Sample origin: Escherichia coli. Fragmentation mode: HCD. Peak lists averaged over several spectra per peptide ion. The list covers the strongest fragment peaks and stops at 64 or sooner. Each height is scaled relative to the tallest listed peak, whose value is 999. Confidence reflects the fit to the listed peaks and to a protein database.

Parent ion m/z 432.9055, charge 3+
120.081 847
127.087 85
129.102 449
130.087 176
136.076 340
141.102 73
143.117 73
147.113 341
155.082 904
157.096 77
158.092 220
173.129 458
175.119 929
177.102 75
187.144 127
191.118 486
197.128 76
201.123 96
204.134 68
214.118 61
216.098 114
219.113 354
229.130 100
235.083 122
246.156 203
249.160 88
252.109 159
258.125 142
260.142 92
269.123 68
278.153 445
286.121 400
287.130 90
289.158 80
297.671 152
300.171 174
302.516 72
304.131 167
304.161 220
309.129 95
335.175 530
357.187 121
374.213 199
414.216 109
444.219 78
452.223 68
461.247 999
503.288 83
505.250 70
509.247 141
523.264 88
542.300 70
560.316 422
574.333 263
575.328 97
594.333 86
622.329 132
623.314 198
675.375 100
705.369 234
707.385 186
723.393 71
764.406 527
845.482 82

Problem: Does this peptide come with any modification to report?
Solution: Modifications to report: none.

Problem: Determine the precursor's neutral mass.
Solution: 1295.695 Da, from (m/z − 1.00728) × 3.

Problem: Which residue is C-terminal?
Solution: Arginine (R).

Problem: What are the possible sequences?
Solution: SLNHGLTLSQAR
Match probability: 0.99
Not ruled out: none close

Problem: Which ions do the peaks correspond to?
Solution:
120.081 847 ?
127.087 85 ?
129.102 449 ?
130.087 176 ?
136.076 340 ?
141.102 73 ?
143.117 73 ?
147.113 341 ?
155.082 904 ?
157.096 77 ?
158.092 220 y1-NH3+
173.129 458 a2+
175.119 929 y1+
177.102 75 ?
187.144 127 ?
191.118 486 ?
197.128 76 ?
201.123 96 b2+
204.134 68 ?
214.118 61 ?
216.098 114 ?
219.113 354 ?
229.130 100 y2-NH3+
235.083 122 ?
246.156 203 y2+
249.160 88 ?
252.109 159 ?
258.125 142 ?
260.142 92 ?
269.123 68 SQA-H2O internal
278.153 445 ?
286.121 400 ?
287.130 90 SQA internal
289.158 80 ?
297.671 152 ?
300.171 174 ?
302.516 72 ?
304.131 167 ?
304.161 220 ?
309.129 95 NHG internal
335.175 530 ?
357.187 121 y3-NH3+
374.213 199 y3+
414.216 109 ?
444.219 78 y4-NH3+
452.223 68 b4+
461.247 999 y4+
503.288 83 ?
505.250 70 ?
509.247 141 b5+
523.264 88 ?
542.300 70 ?
560.316 422 ?
574.333 263 y5+
575.328 97 y5+ isotope
594.333 86 a6+
622.329 132 b6+
623.314 198 ?
675.375 100 y6+
705.369 234 b7-H2O+
707.385 186 ?
723.393 71 ?
764.406 527 ?
845.482 82 y8+

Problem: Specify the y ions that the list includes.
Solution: y1, y2, y3, y4, y5, y6 and y8.

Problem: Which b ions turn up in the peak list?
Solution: b2, b4, b5 and b6.